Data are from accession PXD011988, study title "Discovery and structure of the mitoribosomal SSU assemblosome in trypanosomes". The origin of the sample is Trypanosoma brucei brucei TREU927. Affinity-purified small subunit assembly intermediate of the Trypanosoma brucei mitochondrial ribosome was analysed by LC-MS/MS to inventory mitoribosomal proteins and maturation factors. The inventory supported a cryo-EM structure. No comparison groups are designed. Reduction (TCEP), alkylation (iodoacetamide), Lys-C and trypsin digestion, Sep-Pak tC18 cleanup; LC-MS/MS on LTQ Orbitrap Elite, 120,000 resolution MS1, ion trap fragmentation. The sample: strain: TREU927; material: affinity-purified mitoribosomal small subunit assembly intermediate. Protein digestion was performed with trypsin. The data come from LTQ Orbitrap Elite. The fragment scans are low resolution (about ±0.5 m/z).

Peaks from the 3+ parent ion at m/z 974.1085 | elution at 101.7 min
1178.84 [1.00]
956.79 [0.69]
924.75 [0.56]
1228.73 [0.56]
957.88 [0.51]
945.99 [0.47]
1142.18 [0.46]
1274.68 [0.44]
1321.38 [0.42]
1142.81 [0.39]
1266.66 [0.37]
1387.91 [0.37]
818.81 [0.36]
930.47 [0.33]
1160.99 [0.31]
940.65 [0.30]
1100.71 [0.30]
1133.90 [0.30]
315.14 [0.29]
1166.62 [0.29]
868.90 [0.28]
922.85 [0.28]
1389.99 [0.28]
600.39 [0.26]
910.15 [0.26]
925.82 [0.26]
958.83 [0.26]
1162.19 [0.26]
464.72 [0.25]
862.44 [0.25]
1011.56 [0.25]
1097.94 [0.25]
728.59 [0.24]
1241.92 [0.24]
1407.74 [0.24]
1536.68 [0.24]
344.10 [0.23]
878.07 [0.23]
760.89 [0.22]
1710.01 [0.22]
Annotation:
ion	m/z
y6	728.59
y10	1142.81
b5++	344.10
b19++	1178.84
b23++	1387.91
b10-H2O	1274.68
Sequence: VLQWC[Carbamidomethyl]C[Carbamidomethyl]LNMSNLQMDGELYVDFGK (60%)